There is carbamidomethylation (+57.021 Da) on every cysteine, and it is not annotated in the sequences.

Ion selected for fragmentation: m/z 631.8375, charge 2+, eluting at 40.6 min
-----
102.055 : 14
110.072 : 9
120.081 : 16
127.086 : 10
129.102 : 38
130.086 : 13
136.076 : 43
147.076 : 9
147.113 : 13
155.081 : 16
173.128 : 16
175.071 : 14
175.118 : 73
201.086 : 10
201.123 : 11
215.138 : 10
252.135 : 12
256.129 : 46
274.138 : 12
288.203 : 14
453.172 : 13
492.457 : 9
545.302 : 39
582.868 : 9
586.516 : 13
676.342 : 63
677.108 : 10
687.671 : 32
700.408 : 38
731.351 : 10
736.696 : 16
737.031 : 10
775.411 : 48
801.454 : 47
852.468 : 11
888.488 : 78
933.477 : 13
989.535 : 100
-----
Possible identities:
1. SSVTSTGNQLLR, probability 99%
Modified residues: none; Formula: C51H91N17O20; Calculated mass: 1261.6626 Da; Mass error: -1.7 ppm; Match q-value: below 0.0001; Taxon: Mus musculus
Assignments:
| m/z | ion |
|---|---|
| 147.076 | a2 |
| 173.128 | internal VT-CO |
| 175.071 | b2 |
| 175.118 | y1 |
| 201.123 | internal VT |
| 256.129 | b3-H2O |
| 274.138 | b3 |
| 288.203 | y2 |
| 700.408 | y6 |
| 801.454 | y7 |
| 888.488 | y8 |
| 989.535 | y9 |
Probable co-eluting peptide: ESNGTVMGAELR (2+, m/z 632.30): y5 545.302, y6 676.342, y7 775.411, y9 933.477

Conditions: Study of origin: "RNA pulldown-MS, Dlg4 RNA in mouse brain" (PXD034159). Taxonomy: Mus musculus. Experimental condition: material: brain lysate; extract: RNA pulldown eluate (biotin elution). The digestion used trypsin. Mass spectrometer: Q Exactive HF.